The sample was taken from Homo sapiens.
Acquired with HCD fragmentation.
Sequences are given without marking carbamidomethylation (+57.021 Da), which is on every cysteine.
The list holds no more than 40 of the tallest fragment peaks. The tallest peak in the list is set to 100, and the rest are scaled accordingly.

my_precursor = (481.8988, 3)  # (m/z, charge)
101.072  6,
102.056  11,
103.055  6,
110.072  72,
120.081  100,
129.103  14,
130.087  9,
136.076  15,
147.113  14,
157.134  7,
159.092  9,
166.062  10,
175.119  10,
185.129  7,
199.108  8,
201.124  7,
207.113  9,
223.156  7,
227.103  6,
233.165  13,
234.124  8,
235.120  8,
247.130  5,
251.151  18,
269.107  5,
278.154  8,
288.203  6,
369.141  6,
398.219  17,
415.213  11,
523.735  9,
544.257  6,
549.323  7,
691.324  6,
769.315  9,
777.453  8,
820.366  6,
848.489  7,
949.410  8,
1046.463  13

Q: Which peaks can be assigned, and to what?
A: 147.11 (y1); 278.15 (y2); 415.21 (y3); 544.26 (y4); 691.32 (y5); 820.37 (y6); 949.41 (y7); 1046.46 (y8); 523.74 (y8^2); 398.22 (b3); 129.10 (y1-18); 130.09 (y1-17); 233.17 (a2); 199.11 (internal PE-28); 223.16 (internal LH-28); 227.10 (internal PE); 235.12 (internal HP); 251.15 (internal LH); 269.11 (internal HM); 769.32 (internal PEEFEH); 102.06 (imm E); 110.07 (imm H); 120.08 (imm F)

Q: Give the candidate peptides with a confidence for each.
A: FLHPEEFEHMK (prob. 90%)

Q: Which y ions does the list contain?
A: y1, y2, y3, y4, y5, y6, y7 and y8.

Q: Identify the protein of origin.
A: Reticulocalbin-1 (RCN1, Q15293), residues 194 to 204.